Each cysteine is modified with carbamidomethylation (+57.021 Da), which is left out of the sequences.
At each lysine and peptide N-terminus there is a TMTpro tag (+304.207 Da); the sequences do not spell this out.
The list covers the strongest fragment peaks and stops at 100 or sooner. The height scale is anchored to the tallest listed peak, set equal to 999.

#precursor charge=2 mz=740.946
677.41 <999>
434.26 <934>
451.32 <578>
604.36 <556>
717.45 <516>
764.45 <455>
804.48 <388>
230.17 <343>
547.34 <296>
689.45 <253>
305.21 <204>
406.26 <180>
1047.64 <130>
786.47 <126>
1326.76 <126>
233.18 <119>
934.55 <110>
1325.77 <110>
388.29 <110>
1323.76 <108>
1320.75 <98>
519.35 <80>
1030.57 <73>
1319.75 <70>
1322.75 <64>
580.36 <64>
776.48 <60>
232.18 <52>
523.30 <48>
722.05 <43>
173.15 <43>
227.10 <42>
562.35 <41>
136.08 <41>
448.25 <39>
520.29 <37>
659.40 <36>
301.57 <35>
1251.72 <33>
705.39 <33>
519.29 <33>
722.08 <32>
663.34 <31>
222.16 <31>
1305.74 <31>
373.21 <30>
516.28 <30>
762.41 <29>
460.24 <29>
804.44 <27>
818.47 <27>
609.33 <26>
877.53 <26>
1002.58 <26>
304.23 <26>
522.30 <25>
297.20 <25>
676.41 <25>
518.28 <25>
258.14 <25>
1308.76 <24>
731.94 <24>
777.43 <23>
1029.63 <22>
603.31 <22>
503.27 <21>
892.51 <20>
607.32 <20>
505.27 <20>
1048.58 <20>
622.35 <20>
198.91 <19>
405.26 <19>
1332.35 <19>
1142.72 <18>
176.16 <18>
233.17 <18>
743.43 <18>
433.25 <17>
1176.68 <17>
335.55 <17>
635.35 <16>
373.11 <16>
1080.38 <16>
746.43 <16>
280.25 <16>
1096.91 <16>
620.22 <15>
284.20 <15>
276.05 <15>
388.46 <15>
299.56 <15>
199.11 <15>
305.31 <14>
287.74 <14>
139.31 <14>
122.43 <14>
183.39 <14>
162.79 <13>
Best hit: ELGLSPEK
Match confidence: firm, 99%
Modified residues: only the fixed ones | Chemical formula: C54[13C]14H115N11[15N]4O20 | Calculated mass: 1479.8794 Da | Matched intensity: 71% | Bonds covered: 7 of 7 | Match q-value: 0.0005 | Precursor neutral mass: 1479.877 Da
Annotated peaks: 677.41 [y3], 434.26 [b1], 451.32 [y1], 604.36 [b3], 717.45 [b4], 764.45 [y4], 804.48 [b5], 547.34 [b2], 689.45 [a4], 305.21 [cleaved tag], 406.26 [a1], 1047.64 [y7], 786.47 [b5-H2O], 934.55 [y6], 519.35 [a2], 1030.57 [b7], 580.36 [y2], 776.48 [a5], 227.10 [int. PE], 562.35 [y2-H2O], 659.40 [y3-H2O], 877.53 [y5], 1002.58 [a7], 258.14 [int. GLS], 731.94 [parent-H2O++], 1029.63 [y7-H2O], 746.43 [y4-H2O], 284.20 [int. LGL], 199.11 [int. PE-CO]

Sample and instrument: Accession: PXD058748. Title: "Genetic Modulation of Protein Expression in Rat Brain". The sample was obtained from Rattus norvegicus. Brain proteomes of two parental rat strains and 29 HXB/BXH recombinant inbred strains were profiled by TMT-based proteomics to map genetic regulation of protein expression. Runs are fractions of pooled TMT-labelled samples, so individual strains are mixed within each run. Sample details: material: whole brain. Proteolytic enzyme: trypsin. Instrument used: Orbitrap Fusion. Fragmentation used: HCD.